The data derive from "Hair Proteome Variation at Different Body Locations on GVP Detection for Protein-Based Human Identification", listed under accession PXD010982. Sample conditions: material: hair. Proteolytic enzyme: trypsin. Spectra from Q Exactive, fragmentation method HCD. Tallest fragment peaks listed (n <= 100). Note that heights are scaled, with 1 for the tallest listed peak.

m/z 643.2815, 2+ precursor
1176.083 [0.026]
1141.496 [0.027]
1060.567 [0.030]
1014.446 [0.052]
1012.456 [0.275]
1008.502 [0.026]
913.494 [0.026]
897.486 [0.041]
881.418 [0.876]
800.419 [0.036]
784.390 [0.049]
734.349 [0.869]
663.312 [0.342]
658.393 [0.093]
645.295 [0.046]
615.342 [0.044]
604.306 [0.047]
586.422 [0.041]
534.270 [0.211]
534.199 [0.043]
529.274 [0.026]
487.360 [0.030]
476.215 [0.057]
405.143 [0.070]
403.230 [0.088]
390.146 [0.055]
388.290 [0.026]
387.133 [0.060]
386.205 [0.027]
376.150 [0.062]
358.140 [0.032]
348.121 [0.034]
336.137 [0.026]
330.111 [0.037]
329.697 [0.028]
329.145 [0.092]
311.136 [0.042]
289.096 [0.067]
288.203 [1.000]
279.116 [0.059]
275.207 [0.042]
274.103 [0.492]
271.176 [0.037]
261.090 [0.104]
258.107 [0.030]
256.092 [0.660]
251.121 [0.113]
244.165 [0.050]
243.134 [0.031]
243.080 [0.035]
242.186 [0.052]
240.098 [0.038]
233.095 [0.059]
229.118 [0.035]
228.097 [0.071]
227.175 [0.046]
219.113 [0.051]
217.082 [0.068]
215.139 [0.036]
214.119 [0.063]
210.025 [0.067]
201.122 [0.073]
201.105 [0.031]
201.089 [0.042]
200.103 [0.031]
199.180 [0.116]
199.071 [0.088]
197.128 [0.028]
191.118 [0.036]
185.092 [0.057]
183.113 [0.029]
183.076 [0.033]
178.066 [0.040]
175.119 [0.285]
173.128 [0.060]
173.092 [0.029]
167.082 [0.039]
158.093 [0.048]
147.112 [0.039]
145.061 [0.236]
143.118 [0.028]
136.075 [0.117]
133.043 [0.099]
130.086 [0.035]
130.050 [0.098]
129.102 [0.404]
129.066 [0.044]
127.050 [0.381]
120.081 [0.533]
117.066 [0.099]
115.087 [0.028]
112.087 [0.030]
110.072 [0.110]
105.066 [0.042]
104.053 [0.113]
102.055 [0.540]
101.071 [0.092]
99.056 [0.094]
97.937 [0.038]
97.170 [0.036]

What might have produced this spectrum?
GSEMFAEMDLR (confidence 99%)

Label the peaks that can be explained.
288.203  y2
881.418  y7
734.349  y6
256.092  b3-H2O
102.055  immonium E
120.081  immonium F
274.103  b3
127.050  b2-H2O
663.312  y5
175.119  y1
1012.456  y8
145.061  b2
534.270  y4
251.121  MF-CO internal
104.053  immonium M
261.090  EM internal
117.066  a2
403.230  y3
199.071  SE-H2O internal
201.122  DL-CO internal
405.143  b4
217.082  SE internal
387.133  b4-H2O
233.095  EM-CO internal
279.116  MF internal
219.113  FA internal
158.093  y1-NH3
534.199  b5-H2O
201.089  AE internal
330.111  SEM-H2O internal
271.176  y2-NH3
191.118  FA-CO internal
229.118  DL internal
243.080  EM-H2O internal
348.121  SEM internal
183.076  AE-H2O internal
112.087  immonium R-NH3
173.092  AE-CO internal
1141.496  y9
386.205  y3-NH3

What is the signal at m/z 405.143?
For m/z 405.143, the assignment is b4: the first 4 residues (GSEM), charge 1+.

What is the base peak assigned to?
The peak at m/z 288.203 is the ion y2, which here means the last 2 residues (LR), charge 1+.

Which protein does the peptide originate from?
Lysozyme g-like protein 2 (LYG2, Q86SG7), residues 65 to 75.